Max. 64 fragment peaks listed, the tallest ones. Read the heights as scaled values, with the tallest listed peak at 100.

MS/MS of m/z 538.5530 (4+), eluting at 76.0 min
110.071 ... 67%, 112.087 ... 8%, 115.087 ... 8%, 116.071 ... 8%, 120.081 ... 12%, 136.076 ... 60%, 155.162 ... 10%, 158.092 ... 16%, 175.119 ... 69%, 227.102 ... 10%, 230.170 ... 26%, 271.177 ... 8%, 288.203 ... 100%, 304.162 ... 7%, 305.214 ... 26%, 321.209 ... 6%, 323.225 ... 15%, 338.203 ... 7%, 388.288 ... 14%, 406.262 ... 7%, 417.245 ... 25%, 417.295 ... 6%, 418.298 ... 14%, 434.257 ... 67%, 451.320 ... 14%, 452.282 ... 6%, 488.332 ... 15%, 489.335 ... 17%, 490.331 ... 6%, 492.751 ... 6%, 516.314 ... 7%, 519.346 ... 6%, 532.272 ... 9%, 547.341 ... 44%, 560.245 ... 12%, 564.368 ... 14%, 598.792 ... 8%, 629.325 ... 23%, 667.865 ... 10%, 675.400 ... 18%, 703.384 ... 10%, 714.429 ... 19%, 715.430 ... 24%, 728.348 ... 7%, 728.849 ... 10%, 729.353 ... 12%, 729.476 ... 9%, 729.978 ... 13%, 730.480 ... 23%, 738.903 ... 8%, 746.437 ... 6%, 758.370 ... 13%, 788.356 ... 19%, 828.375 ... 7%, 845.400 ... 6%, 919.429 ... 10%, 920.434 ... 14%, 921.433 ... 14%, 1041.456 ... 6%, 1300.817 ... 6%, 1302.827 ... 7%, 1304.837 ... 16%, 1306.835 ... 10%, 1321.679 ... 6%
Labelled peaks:
175.119: y1 +R
304.162: y2 +E
417.245: y3 +L
532.272: y4 +D
758.370: y6 +PE
845.400: y7 +S
667.865: y9(2+) +GK[+304.2071]
703.384: y10(2+) +A
738.903: y11(2+) +A
434.257: b1 +[+304.2071]-E
547.341: b2 +L
675.400: b3 +Q
746.437: b4 +A
158.092: y1-NH3
828.375: y7-NH3
406.262: a1
519.346: a2
112.087: immonium R-NH3
305.214: cleaved tag
Putative peptide: [+304.2071]-ELQAAGK[+304.2071]SPEDLER, 0.99
Monoisotopic mass: 2150.1828 Da
Mass error: +0.0 ppm
Share of listed intensity explained: 33%
Protein match: Glucose-6-phosphate isomerase (GPI, P06744)
Position in protein: 448-461
Order not fixed by the main ion series: G6-K7, P9-E10

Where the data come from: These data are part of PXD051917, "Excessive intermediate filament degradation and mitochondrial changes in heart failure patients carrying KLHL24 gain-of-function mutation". Organism(s): Homo sapiens. The digestion used trypsin. Fragmentation by HCD; spectra measured on Orbitrap Exploris 480.